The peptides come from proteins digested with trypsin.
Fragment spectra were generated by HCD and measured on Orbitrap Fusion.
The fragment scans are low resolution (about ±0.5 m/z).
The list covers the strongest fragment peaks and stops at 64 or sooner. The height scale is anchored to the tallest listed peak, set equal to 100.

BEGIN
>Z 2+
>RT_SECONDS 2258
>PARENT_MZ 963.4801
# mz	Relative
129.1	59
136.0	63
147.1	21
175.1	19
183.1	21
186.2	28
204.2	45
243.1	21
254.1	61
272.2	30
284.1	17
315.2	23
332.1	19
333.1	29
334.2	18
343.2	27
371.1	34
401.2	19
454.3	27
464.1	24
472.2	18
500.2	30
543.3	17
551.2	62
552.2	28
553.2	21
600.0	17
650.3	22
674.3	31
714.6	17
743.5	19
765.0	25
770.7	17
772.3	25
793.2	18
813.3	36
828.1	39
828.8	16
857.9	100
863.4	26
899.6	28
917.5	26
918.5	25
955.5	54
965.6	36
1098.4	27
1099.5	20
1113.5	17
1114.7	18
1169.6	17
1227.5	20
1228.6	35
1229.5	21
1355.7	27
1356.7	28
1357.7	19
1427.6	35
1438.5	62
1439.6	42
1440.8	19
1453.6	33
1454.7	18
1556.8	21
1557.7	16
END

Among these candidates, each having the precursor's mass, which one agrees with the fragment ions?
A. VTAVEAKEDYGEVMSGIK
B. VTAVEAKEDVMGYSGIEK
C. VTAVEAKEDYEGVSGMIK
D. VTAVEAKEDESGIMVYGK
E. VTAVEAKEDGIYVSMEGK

The answer is E, VTAVEAKEDGIYVSMEGK. Number of matched b and y ions: 10 for A, 10 for B, 10 for C, 11 for D and 17 for E.

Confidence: very high
Ions assigned: 129.1 = y1-H2O, 136.0 = immonium Y, 147.1 = y1, 183.1 = b2-H2O, 204.2 = y2, 254.1 = b3-H2O, 272.2 = b3, 315.2 = y3-H2O, 333.1 = y3, 343.2 = a4, 371.1 = b4, 464.1 = y4, 472.2 = a5, 500.2 = b5, 543.3 = a6, 551.2 = y5, 552.2 = y5 M+1, 650.3 = y6, 813.3 = y7, 828.1 = y15++, 863.4 = y16++, 1098.4 = y10, 1099.5 = y10 M+1, 1113.5 = b11, 1227.5 = y11, 1355.7 = y12, 1356.7 = y12 M+1